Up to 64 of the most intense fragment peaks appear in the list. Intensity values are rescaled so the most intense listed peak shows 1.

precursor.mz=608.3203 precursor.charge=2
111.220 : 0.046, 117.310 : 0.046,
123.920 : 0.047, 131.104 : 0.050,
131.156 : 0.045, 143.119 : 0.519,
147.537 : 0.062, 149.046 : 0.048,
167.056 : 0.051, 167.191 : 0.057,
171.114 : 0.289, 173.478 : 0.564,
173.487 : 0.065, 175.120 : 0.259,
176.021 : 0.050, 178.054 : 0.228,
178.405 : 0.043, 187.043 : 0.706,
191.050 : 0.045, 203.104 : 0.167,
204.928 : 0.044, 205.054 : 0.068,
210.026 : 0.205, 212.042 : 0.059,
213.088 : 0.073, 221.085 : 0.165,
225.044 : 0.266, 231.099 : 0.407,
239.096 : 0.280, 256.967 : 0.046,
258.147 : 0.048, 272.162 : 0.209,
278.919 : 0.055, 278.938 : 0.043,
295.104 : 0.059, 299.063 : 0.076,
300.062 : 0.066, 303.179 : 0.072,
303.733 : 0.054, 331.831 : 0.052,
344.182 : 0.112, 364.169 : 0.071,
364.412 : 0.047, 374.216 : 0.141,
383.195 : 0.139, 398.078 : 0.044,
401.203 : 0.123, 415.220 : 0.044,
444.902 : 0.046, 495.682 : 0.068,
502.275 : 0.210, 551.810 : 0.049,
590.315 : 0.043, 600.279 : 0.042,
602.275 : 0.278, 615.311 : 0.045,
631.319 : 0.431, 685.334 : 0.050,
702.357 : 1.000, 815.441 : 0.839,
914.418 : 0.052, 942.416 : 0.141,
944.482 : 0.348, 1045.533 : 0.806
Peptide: AVTELAEQAQR (prob. 99%)
Modified residues: none | Chemical formula: C50H86N16O19 | Calculated monoisotopic mass: 1214.6255 Da | Intensity explained: 57% | Backbone bonds with an ion: 9 of 10 | Source protein: Methyl-accepting chemotaxis protein (DVU_1857, Q72AY3) | Position in protein: 672-682 | Observed mass: 1214.626 Da | Cleavage: one end was not made by the enzyme | Stretches of unproven order: A1-V2
Annotation: 702.36 -> y6 | 815.44 -> y7 | 1045.53 -> y9 | 143.12 -> a2 | 631.32 -> y5 | 231.10 -> internal TE | 944.48 -> y8 | 171.11 -> b2 | 175.12 -> y1 | 502.28 -> y4 | 272.16 -> b3 | 203.10 -> internal TE-CO | 374.22 -> y3 | 383.20 -> b4-H2O | 401.20 -> b4 | 344.18 -> internal TEL | 213.09 -> internal TE-H2O | 303.18 -> y2 | 685.33 -> y6-NH3 | 415.22 -> internal TELA

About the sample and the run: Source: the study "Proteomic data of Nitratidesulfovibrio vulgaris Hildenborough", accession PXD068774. Sample species: Nitratidesulfovibrio vulgaris str. Hildenborough. Experimental condition: strain: Hildenborough DSM 644; material: whole cell pellet; treatment: no sulfamethoxazole; dose: 0 µM; medium: hydrogen, acetate, sulfate; time: day 31, late stationary phase; extract: tryptic digest of crude extract. Peptides were produced with trypsin as the protease. Peptides were fragmented with HCD and the spectra were recorded on Orbitrap Fusion.